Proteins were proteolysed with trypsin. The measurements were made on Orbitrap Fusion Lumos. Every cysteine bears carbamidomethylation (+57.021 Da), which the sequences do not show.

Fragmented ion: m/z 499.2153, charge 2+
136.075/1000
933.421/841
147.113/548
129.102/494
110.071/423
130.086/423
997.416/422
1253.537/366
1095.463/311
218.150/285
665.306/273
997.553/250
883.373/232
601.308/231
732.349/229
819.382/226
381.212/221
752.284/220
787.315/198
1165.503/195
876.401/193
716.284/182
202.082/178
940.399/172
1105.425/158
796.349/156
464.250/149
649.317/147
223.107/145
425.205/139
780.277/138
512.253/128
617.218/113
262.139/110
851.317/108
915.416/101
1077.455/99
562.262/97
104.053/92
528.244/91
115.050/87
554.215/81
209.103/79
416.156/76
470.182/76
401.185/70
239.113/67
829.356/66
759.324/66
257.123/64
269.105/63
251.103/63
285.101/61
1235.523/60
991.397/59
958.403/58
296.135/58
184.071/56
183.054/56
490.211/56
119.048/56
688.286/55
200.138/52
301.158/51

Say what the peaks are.
M immonium: 104.053
H immonium: 110.071
b2: 115.050
y1-H2O: 129.102
y1-NH3: 130.086
Y immonium: 136.075
y1: 147.113
b3-H2O: 184.071
y2-H2O: 200.138
b3: 202.082
y2: 218.150
internal-MH: 269.105
internal-HM(ox): 285.101
y3: 381.212
y4-CH4SO: 464.250
b5: 470.182
precursor-H2O²⁺: 490.211
y4: 528.244
y5-CH4SO: 601.308
b6: 617.218
y5: 665.306
b7-CH4SO: 716.284
y6-CH4SO: 732.349
a7: 752.284
b7: 780.277
b8-CH4SO: 787.315
y6: 796.349
y7-CH4SO: 819.382
b8: 851.317
y8-CH4SO: 876.401
y7: 883.373
y8: 940.399
precursor: 997.416

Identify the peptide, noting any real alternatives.
  GGSMHM(ox)YAK (90%)
  GGSM(ox)HMYAK (5%)

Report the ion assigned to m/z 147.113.
At m/z 147.113: y1, corresponding to the last residue (K), charge 1+.

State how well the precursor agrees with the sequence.
Compared with the calculated m/z (499.2151), the error amounts to +0.3 ppm.

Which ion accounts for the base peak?
Peak m/z 136.075 -> Y immonium: the immonium ion of tyrosine.

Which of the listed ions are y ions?
y1, y2, y3, y4, y5, y6, y7 and y8.